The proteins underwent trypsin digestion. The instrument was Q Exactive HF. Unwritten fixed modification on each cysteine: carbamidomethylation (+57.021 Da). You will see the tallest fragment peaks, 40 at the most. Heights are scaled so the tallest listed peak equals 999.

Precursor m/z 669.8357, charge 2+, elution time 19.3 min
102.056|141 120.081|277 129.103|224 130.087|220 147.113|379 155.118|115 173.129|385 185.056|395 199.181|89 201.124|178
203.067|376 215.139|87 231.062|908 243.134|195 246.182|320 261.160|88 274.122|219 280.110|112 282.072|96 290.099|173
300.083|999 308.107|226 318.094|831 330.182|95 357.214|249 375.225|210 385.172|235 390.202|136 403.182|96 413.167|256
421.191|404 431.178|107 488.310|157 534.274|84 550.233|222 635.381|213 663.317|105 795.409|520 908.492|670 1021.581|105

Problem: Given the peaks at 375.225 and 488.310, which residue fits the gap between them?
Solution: Gap of 113.085 observed, consistent with residue mass 113.084 for leucine or isoleucine (L/I).

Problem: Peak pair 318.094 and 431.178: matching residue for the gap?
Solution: Measured gap 113.084 versus residue mass 113.084: a match to leucine or isoleucine (L/I).

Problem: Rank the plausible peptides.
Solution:
1) DDSILCFLEVK | secure, 99%

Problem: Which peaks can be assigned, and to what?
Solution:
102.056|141[imm(E)] 120.081|277[imm(F)] 129.103|224[y1-H2O] 130.087|220[y1-NH3] 147.113|379[y1] 155.118|115[?] 173.129|385[internal SI-CO] 185.056|395[?] 199.181|89[?] 201.124|178[internal SI]
203.067|376[a2] 215.139|87[internal LE-CO] 231.062|908[b2] 243.134|195[internal LE] 246.182|320[y2] 261.160|88[internal FL] 274.122|219[internal LC] 280.110|112[internal CF-CO] 282.072|96[?] 290.099|173[a3]
300.083|999[b3-H2O] 308.107|226[internal CF] 318.094|831[b3] 330.182|95[?] 357.214|249[y3-H2O] 375.225|210[y3] 385.172|235[?] 390.202|136[internal FLE] 403.182|96[a4] 413.167|256[b4-H2O]
421.191|404[internal LCF] 431.178|107[b4] 488.310|157[y4] 534.274|84[internal ILCF] 550.233|222[internal CFLE] 635.381|213[y5] 663.317|105[?] 795.409|520[y6] 908.492|670[y7] 1021.581|105[y8]

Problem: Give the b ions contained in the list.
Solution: b2, b3 and b4.